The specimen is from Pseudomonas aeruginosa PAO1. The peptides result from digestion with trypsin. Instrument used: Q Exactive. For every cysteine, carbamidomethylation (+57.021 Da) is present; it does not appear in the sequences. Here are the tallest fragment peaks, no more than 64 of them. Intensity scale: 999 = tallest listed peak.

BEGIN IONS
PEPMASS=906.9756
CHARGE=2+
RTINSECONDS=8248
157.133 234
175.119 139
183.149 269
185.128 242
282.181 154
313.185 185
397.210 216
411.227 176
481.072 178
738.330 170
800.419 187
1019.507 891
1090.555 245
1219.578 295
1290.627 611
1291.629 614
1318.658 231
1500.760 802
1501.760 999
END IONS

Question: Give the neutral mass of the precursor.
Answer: Using (m/z − 1.00728) × 2, the mass is 1811.937 Da.

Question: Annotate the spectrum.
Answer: y1 = 175.12 | y6 = 738.33 | y9 = 1019.51 | y10 = 1090.56 | y11 = 1219.58 | y12 = 1290.63 | y14 = 1500.76 | b2 = 185.13 | b3 = 313.19 | a2 = 157.13 | internal-PIA = 282.18 | y12 iso1 = 1291.63 | y14 iso1 = 1501.76

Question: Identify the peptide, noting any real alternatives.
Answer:
#1 ALQPIAEAPLAGETEFR, 99%

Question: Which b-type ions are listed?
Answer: b2 and b3.

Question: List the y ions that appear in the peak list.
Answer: y1, y6, y9, y10, y11, y12 and y14.

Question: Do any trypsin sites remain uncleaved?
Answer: None were missed.